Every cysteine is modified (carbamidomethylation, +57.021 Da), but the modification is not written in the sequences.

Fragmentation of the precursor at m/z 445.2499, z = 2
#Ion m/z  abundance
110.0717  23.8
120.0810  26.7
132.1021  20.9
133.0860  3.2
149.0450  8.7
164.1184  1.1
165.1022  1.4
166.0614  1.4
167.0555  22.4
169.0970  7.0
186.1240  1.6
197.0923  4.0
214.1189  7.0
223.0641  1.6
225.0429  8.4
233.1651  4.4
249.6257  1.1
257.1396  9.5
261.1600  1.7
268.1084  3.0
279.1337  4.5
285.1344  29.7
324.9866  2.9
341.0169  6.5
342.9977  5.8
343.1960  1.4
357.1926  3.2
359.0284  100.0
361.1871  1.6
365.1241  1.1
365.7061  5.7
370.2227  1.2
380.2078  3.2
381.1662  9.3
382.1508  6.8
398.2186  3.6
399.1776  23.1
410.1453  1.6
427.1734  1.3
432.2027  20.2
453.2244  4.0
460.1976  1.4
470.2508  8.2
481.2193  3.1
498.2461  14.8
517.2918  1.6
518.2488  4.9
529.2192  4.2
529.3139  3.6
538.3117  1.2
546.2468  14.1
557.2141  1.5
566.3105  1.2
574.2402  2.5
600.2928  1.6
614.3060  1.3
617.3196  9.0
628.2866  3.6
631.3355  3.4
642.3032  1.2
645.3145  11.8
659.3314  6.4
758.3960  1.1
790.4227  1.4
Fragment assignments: 132.1021 y1, 529.3139 y4, 790.4227 y6, 214.1189 b2, 361.1871 b3, 498.2461 b4, 249.6257 b4^2, 645.3145 b5, 758.3960 b6, 197.0923 b2-NH3, 481.2193 b4-NH3, 628.2866 b5-NH3, 186.1240 a2, 470.2508 a4, 617.3196 a5, 398.2186 int HFI, 399.1776 int NFH, 432.2027 int FHF, 546.2468 int NFHF, 110.0717 H immonium, 120.0810 F immonium
First choice: VNFHFIL
Probability correct: 0.98
Theoretical neutral mass: 888.4858 Da; Mass error: -0.6 ppm; Organism: Homo sapiens; Observed mass: 888.485 Da

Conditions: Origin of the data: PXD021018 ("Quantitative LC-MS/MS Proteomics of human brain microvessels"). The sample analysed here came from Homo sapiens. Conditions of this sample: material: brain microvessels; extract: tryptic peptides (FASP). enzyme=trypsin. These are HCD spectra acquired on Q Exactive HF.